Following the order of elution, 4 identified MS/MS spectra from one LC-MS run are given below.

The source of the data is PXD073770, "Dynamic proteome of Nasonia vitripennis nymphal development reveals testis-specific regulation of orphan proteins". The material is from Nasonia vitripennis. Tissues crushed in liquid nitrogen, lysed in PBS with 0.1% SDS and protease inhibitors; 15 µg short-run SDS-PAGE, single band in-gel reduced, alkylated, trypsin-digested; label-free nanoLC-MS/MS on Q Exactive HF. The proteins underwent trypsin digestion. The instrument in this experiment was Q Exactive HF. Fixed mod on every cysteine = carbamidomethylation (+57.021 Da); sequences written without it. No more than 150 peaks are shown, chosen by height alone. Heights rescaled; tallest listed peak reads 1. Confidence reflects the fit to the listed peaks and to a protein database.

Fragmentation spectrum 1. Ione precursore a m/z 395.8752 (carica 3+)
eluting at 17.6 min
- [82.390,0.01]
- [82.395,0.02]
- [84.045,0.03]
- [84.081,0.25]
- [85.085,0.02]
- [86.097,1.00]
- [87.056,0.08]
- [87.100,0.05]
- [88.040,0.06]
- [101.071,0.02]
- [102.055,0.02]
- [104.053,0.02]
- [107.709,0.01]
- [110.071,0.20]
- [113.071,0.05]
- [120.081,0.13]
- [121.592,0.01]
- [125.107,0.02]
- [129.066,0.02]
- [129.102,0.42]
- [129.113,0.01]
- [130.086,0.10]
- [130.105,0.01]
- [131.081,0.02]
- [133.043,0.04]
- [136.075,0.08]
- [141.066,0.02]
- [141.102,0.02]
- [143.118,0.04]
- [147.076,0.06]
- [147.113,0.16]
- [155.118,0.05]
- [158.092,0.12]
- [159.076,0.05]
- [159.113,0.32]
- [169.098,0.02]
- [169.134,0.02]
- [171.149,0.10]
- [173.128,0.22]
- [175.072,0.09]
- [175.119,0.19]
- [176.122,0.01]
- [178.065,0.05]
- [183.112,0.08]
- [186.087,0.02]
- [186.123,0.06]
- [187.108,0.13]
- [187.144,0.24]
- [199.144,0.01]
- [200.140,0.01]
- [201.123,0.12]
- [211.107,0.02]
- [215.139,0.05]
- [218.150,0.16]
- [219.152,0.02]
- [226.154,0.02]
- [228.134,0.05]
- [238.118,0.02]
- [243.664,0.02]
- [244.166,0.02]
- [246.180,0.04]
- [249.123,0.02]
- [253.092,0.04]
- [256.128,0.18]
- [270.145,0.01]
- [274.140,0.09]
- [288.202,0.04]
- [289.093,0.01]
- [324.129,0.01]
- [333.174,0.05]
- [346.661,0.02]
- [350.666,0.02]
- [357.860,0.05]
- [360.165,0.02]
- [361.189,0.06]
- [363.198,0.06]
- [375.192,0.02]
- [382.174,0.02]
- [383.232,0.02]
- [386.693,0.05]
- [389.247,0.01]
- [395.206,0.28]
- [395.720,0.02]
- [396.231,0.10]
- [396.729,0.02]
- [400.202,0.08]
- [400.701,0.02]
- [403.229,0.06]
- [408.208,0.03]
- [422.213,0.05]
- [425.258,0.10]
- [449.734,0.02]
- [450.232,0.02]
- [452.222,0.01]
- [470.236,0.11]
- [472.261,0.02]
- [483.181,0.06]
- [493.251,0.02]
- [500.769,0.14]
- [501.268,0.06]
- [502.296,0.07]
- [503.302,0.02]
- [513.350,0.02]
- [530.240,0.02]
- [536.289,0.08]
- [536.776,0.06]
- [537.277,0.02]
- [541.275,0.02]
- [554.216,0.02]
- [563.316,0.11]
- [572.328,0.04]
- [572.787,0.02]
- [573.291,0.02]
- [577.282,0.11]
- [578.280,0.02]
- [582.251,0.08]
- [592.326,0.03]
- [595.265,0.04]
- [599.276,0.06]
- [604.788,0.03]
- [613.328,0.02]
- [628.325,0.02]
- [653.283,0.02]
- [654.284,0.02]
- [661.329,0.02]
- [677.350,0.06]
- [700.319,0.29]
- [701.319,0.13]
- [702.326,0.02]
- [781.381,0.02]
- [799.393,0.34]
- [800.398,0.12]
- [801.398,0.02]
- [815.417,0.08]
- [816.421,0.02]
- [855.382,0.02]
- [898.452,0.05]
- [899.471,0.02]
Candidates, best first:
- LSSVVTEHDAK, probability 0.99
Calculated mass: 1184.6037 Da
Explained intensity: 50%
Residues the ladder does not order: L1-S2
Peak annotations:
immonium E-H2O 84.05
immonium K-NH3 84.08
immonium K-NH3 13C 85.09
immonium L/I 86.10
immonium L/I 13C 87.10
immonium D 88.04
immonium E 102.06
immonium H 110.07
y1-H2O 129.10
y1-NH3 130.09
y1-H2O 13C 130.11
y1 147.11
a2 173.13
b2-H2O 183.11
y2-H2O 200.14
b2 201.12
y2 218.15
y2 13C 219.15
SSV-H2O internal 256.13
b3-H2O 270.15
SSV internal 274.14
HDA internal 324.13
y3 333.17
y6^2 350.67
y7^2 400.20
y7^2 13C 400.70
y8^2 449.73
y8^2 13C 450.23
y4-H2O 452.22
y4 470.24
TEHD internal 483.18
y9^2 493.25
y5-NH3 582.25
y5 599.28
y6 700.32
y6 13C 701.32
y6 13C2 702.33
y7-H2O 781.38
y7 799.39
y7 13C 800.40
y7 13C2 801.40
y8 898.45

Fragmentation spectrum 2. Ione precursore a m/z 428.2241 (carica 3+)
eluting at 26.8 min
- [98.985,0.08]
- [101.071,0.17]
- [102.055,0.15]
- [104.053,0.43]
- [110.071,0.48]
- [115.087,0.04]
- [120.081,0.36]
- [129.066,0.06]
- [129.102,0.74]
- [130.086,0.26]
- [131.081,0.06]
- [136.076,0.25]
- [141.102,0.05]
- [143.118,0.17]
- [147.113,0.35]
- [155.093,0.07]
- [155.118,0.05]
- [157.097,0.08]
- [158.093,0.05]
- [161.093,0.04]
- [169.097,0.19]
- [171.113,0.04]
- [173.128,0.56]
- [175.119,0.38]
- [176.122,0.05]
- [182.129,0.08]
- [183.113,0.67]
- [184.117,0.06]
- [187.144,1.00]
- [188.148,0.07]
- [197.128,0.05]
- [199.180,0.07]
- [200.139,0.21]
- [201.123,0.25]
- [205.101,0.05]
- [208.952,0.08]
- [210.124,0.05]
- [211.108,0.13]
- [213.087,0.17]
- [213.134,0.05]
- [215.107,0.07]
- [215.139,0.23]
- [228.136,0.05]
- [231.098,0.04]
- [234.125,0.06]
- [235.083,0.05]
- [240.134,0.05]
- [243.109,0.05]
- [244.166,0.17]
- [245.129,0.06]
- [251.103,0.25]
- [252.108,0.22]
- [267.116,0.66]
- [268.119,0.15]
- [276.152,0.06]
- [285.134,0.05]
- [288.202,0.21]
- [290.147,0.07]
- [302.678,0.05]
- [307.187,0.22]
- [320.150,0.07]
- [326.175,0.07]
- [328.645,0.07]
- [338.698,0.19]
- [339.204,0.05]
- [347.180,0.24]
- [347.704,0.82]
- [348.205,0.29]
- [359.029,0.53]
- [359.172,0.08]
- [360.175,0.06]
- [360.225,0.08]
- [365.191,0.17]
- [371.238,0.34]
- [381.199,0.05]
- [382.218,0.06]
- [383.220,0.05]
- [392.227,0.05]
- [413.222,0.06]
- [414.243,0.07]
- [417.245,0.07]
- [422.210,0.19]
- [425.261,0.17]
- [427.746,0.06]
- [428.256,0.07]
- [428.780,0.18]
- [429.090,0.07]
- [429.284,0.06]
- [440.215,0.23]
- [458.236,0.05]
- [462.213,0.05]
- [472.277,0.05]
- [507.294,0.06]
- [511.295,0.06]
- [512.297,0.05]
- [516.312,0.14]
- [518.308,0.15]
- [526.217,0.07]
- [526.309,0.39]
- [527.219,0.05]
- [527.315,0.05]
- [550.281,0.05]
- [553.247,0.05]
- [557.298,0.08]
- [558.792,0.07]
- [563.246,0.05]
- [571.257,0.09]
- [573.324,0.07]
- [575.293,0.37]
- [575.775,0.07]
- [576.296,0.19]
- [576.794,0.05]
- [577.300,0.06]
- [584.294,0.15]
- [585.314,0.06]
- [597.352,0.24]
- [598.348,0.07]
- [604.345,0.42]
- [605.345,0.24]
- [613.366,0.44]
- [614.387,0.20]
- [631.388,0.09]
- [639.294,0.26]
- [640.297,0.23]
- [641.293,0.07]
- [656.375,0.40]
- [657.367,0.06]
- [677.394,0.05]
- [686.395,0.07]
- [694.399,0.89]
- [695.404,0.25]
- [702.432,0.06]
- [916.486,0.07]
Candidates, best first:
- QVETMPATHIR, probability 0.99
Calculated mass: 1281.6500 Da
Explained intensity: 28%
Residues the ladder does not order: Q1-V2, E3-T4
Peak annotations:
a1 101.07
immonium E 102.06
immonium M 104.05
immonium H 110.07
y1-NH3 158.09
y1 175.12
y1 13C 176.12
a2 200.14
b2-H2O 210.12
b2-NH3 211.11
y3^2 213.13
b2 228.14
y2 288.20
y6-H2O^2 338.70
y6^2 347.70
y6^2 13C 348.21
y7^2 413.22
y3 425.26
b4-H2O 440.22
y4 526.31
y4 13C 527.32
b5-H2O 571.26
y5 597.35
y6 694.40
y6 13C 695.40

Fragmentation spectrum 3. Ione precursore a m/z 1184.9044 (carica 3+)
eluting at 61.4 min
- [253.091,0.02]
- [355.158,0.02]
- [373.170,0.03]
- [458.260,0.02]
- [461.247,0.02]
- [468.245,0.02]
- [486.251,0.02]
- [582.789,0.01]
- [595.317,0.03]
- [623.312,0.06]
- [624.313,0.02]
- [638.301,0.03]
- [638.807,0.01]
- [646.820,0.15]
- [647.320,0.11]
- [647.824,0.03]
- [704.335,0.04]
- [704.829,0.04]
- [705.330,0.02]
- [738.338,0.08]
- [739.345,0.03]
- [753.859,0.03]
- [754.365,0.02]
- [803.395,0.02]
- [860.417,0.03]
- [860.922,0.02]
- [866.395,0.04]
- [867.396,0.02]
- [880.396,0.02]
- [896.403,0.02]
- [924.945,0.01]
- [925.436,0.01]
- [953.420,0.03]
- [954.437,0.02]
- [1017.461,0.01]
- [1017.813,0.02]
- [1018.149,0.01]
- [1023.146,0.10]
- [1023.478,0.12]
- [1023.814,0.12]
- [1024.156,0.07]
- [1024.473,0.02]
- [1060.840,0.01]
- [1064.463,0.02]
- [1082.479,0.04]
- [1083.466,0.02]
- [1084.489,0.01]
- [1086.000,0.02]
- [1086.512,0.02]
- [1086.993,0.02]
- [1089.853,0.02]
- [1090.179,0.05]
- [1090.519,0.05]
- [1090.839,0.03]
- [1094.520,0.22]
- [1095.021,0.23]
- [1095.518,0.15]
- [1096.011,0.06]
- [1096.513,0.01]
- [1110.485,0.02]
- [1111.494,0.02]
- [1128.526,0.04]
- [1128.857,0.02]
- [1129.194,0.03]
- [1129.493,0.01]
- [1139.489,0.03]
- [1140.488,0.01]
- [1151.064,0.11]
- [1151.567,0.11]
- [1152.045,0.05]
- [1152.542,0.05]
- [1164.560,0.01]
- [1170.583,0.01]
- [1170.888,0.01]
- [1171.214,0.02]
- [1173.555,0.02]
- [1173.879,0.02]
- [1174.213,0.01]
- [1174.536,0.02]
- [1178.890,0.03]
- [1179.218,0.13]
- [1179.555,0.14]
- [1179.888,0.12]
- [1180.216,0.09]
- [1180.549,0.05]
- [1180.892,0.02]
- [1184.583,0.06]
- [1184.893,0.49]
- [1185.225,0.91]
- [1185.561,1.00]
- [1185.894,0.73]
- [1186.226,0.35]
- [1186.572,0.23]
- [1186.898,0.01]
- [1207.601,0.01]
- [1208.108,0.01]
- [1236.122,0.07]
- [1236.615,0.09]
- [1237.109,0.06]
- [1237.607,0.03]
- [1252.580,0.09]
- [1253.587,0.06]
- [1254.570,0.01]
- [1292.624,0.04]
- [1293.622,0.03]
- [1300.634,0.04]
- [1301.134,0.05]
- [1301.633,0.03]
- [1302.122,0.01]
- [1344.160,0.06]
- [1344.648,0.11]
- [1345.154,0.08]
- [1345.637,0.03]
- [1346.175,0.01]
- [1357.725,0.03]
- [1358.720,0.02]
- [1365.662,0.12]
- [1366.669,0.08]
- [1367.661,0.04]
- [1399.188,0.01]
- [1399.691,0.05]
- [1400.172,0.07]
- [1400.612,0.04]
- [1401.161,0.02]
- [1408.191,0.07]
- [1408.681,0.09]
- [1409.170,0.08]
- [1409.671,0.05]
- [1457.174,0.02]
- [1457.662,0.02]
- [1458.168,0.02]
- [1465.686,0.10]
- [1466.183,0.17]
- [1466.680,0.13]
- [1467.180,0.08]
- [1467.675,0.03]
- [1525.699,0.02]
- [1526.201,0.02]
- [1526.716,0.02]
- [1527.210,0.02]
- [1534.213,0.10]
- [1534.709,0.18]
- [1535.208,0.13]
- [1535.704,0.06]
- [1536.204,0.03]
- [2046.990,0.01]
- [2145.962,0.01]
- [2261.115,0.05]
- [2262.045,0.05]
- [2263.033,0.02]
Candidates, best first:
- VADSIHDQSEGILPNQENVVDQNENSELFRR, probability 0.99
Calculated mass: 3551.6877 Da
Explained intensity: 76%
Protein match: Uncharacterized protein (A0A7M7Q3P4)
Taxon: Nasonia vitripennis
Residues the ladder does not order: V1-D3, P14-Q16, N23-E24, N25-R31
Peak annotations:
HD internal 253.09
b4-H2O 355.16
b4 373.17
a5 458.26
y7^2 461.25
b5-H2O 468.25
b5 486.25
y9^2 582.79
a6 595.32
b6 623.31
b6 13C 624.31
y10-NH3^2 638.30
y10-NH3^2 13C 638.81
y10^2 646.82
y10^2 13C 647.32
y10^2 13C2 647.82
y11^2 704.34
b7 738.34
b7 13C 739.35
y12^2 753.86
y12^2 13C 754.37
y13^2 803.40
y14^2 860.42
y14^2 13C 860.92
b8 866.40
b8 13C 867.40
y15^2 924.95
a9 925.44
b9 953.42
b10-H2O 1064.46
b10 1082.48
y18-NH3^2 1086.00
y28^3 1089.85
y28^3 13C 1090.18
y28^3 13C2 1090.52
y18^2 1094.52
y18^2 13C 1095.02
y18^2 13C2 1095.52
y18^2 13C3 1096.01
a11 1111.49
b11 1139.49
b11 13C 1140.49
y19^2 1151.06
y19^2 13C 1151.57
y9 1164.56
prec-H2O^3 1178.89
prec-NH3^3 1179.22
prec-NH3^3 13C 1179.56
prec-NH3^3 13C2 1179.89
prec-NH3^3 13C3 1180.22
prec^3 1184.89
prec^3 13C 1185.23
prec^3 13C2 1185.56
prec^3 13C3 1185.89
y20^2 1207.60
y20^2 13C 1208.11
y21^2 1236.12
y21^2 13C 1236.62
y21^2 13C2 1237.11
y21^2 13C3 1237.61
b12 1252.58
b12 13C 1253.59
y10 1292.62
y10 13C 1293.62
y22^2 1300.63
y22^2 13C 1301.13
y22^2 13C2 1301.63
y23^2 1344.16
b13 1365.66
b13 13C 1366.67
b13 13C2 1367.66
y24-H2O^2 1399.19
y24-NH3^2 1399.69
y24^2 1408.19
y24^2 13C 1408.68
y25-NH3^2 1457.17
y25^2 1465.69
y25^2 13C 1466.18
y25^2 13C2 1466.68
y25^2 13C3 1467.18
y26-NH3^2 1525.70
y26-NH3^2 13C 1526.20
y26^2 1534.21
y26^2 13C 1534.71
y26^2 13C2 1535.21
y26^2 13C3 1535.70
b19 2046.99

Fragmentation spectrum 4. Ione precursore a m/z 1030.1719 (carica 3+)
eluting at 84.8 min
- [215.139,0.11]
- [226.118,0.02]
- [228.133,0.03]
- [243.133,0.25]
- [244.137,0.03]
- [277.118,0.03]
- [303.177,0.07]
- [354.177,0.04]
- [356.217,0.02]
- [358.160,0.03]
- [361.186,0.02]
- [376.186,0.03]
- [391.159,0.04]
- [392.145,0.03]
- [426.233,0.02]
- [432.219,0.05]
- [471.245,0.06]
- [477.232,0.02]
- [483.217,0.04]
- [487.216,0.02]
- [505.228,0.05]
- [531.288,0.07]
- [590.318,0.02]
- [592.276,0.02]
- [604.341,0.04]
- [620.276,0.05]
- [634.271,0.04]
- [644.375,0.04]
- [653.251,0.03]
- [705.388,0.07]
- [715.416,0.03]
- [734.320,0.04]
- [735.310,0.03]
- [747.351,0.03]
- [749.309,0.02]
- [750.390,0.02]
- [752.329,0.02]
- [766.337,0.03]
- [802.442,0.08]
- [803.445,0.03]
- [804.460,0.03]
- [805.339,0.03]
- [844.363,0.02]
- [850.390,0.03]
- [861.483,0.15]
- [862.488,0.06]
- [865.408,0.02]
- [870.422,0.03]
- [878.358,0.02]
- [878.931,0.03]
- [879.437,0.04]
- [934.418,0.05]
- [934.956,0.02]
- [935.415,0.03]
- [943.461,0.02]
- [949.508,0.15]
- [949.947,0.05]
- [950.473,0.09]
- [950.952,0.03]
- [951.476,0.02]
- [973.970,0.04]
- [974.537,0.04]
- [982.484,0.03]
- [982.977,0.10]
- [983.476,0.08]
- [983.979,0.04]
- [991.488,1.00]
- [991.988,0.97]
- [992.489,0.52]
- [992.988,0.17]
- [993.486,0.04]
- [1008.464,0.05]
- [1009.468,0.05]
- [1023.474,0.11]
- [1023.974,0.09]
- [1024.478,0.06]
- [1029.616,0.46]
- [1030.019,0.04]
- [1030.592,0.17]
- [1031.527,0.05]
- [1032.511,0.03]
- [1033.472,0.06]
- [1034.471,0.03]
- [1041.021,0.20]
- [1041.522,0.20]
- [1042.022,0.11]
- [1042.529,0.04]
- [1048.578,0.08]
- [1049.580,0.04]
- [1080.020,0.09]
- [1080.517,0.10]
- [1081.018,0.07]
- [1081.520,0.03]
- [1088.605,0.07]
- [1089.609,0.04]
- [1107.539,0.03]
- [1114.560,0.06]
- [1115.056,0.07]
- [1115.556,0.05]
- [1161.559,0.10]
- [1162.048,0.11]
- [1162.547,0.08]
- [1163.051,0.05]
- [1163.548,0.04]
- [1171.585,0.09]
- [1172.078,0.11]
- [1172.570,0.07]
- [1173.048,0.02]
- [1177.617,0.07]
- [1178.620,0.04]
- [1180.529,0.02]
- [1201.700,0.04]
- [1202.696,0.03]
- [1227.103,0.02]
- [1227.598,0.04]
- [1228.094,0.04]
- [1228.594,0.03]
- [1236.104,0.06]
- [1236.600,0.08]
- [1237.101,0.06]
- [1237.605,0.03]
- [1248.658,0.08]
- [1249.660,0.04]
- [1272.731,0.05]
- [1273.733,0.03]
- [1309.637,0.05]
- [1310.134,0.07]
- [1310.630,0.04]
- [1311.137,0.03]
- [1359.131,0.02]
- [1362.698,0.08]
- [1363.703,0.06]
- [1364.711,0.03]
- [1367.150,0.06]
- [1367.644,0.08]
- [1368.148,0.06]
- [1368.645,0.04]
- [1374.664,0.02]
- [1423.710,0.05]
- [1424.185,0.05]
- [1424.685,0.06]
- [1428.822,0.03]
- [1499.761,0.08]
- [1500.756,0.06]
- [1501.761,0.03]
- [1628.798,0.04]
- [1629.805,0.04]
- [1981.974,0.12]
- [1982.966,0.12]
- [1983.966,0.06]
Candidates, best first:
- IELDFENFVPQQEHNAEVFSAIVEQR, probability 0.99
Calculated mass: 3087.4938 Da
Explained intensity: 68%
Protein match: PPM-type phosphatase domain-containing protein (A0A7M7G8C3)
Taxon: Nasonia vitripennis
Residues the ladder does not order: I1-E2, P10-Q11, Q25-R26
Peak annotations:
a2 215.14
PQ internal 226.12
b2 243.13
b2 13C 244.14
FE internal 277.12
y2 303.18
PQQ internal 354.18
b3 356.22
ELD internal 358.16
NFV internal 361.19
LDF internal 376.19
FEN internal 391.16
DFE internal 392.15
y3 432.22
b4 471.25
PQQE internal 483.22
ELDF internal 505.23
y4 531.29
PQQEH internal 620.28
y5 644.38
y6 715.42
PQQEHN internal 734.32
b6 747.35
y13^2 750.39
y7 802.44
y7 13C 803.45
b7-NH3 844.36
y15-NH3^2 870.42
y15^2 878.93
y15^2 13C 879.44
y8 949.51
y17-H2O^2 982.48
y17-NH3^2 982.98
y17-NH3^2 13C 983.48
y17-NH3^2 13C2 983.98
y17^2 991.49
y17^2 13C 991.99
y17^2 13C2 992.49
y17^2 13C3 992.99
b8 1008.46
b8 13C 1009.47
y18-NH3^2 1032.51
y18^2 1041.02
y18^2 13C 1041.52
y18^2 13C2 1042.02
y18^2 13C3 1042.53
y9 1048.58
y9 13C 1049.58
b9 1107.54
y19^2 1114.56
y19^2 13C 1115.06
y19^2 13C2 1115.56
y20^2 1171.59
y20^2 13C 1172.08
y20^2 13C2 1172.57
y10 1177.62
y10 13C 1178.62
y21-H2O^2 1227.10
y21-NH3^2 1227.60
y21-NH3^2 13C 1228.09
y21-NH3^2 13C2 1228.59
y21^2 1236.10
y21^2 13C 1236.60
y21^2 13C2 1237.10
y21^2 13C3 1237.61
y11 1248.66
y11 13C 1249.66
y22^2 1309.64
y22^2 13C 1310.13
y22^2 13C2 1310.63
y22^2 13C3 1311.14
y12 1362.70
y12 13C 1363.70
y12 13C2 1364.71
y23^2 1367.15
y23^2 13C 1367.64
y23^2 13C2 1368.15
y23^2 13C3 1368.65
y13 1499.76
y13 13C 1500.76
y13 13C2 1501.76
y14 1628.80
y14 13C 1629.81
y17 1981.97
y17 13C 1982.97
y17 13C2 1983.97